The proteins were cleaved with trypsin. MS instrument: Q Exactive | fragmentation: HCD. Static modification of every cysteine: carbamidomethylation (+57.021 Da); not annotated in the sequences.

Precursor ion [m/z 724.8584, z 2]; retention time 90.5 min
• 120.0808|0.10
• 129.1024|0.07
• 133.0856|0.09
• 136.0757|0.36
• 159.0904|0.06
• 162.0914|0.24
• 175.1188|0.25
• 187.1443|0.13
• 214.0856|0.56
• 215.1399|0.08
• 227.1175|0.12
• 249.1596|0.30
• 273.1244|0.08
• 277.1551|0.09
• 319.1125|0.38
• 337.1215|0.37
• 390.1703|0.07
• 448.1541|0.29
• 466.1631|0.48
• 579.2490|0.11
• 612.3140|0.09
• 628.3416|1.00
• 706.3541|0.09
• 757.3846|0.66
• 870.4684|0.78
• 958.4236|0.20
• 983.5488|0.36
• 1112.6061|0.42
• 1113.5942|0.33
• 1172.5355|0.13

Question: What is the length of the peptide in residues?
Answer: 11 residues.

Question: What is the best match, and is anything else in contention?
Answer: [Acetyl]-FM[Oxidation]ELLEPLNER (0.85)

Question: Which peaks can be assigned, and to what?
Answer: y1 at 175.12; y5 at 628.34; y6 at 757.38; y7 at 870.47; y8 at 983.55; b2 at 337.12; b3 at 466.16; b4 at 579.25; b2-CH4SO at 273.12; b2-H2O at 319.11; b3-H2O at 448.15; a1 at 162.09; internal M[Oxidation]EL at 390.17; immonium F at 120.08

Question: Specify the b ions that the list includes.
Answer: b2, b3 and b4.